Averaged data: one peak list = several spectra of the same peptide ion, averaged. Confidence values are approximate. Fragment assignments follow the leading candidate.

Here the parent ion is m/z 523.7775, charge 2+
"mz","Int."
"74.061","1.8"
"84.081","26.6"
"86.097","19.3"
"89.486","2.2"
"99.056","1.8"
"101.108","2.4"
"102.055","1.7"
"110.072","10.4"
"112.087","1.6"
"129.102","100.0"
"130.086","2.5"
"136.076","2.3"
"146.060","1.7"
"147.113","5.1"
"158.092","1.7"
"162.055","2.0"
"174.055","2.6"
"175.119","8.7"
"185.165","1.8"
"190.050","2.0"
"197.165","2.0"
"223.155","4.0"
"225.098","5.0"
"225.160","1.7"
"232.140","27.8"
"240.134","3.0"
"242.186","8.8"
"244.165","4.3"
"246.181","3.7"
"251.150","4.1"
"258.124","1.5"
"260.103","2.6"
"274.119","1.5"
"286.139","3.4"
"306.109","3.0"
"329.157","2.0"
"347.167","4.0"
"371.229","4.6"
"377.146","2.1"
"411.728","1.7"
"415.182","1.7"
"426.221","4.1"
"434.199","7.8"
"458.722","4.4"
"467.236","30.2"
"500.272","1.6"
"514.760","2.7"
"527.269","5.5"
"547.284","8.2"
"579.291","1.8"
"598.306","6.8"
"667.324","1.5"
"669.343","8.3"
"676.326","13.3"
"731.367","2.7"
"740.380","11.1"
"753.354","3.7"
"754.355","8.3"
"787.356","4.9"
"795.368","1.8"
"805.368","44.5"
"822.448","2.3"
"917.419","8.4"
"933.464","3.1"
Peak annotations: 175.119 [y1], 232.140 [y2], 347.167 [y3], 434.199 [y4], 547.284 [y5], 676.326 [y6], 805.368 [y7], 933.464 [y8], 467.236 [y8 2+], 242.186 [b2], 371.229 [b3], 500.272 [b4], 158.092 [y1-NH3], 329.157 [y3-H2O], 787.356 [y7-H2O], 458.722 [y8-NH3 2+], 225.160 [b2-NH3], 84.081 [Imm-K-NH3], 86.097 [Imm-L/I], 101.108 [Imm-K], 102.055 [Imm-E], 112.087 [Imm-R-NH3]
Top candidate: IKEELSN[Deamidated]GR
Confidence in the match: 0.99
Also possible: -
Modified residues: deamidation on N7; Molecular formula: C43H75N13O17; Organism: Escherichia coli; Residues the ladder does not order: none

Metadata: The material is from Escherichia coli. Which fragmentation method? HCD.